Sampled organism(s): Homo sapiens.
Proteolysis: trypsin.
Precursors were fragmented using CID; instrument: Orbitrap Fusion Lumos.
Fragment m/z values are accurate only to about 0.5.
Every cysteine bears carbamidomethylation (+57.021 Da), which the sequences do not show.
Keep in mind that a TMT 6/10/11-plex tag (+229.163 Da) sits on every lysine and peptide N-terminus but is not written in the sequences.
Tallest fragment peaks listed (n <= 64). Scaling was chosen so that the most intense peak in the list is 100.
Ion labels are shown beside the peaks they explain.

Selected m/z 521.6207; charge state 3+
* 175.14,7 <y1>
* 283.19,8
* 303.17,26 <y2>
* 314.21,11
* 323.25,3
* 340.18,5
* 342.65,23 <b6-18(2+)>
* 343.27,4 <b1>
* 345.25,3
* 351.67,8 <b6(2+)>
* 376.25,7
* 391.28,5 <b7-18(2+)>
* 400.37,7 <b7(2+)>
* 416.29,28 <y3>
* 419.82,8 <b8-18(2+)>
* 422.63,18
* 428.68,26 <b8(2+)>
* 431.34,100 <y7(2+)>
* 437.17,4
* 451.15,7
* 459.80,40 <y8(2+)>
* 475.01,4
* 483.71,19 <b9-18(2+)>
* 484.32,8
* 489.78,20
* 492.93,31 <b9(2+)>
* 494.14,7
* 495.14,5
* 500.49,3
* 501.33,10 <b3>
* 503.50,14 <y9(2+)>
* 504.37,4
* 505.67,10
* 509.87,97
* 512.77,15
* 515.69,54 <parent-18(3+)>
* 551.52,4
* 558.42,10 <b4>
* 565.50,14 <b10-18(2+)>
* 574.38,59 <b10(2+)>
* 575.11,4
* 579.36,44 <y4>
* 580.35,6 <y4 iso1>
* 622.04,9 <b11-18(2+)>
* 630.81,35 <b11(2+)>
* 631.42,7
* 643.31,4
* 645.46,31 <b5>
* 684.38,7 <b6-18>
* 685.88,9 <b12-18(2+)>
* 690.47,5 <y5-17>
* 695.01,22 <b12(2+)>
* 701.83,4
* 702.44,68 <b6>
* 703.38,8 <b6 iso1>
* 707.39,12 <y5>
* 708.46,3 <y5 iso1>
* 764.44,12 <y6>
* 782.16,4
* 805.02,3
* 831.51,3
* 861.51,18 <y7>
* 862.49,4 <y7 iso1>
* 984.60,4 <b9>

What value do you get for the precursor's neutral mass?
Subtract 1.00728 from the m/z and multiply the result by 3: 1561.840 Da.

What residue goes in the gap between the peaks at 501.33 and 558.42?
Gap: 57.09 | Match: glycine (G) | Residue mass: 57.02

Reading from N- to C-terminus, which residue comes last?
Arginine, symbol R.

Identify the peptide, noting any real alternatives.
LSAGSGPGQYLQR
Probability correct: 0.99

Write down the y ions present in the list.
y1, y2, y3, y4, y5, y6, y7, y8 and y9.

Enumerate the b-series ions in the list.
b1, b3, b4, b5, b6, b7, b8, b9, b10, b11 and b12.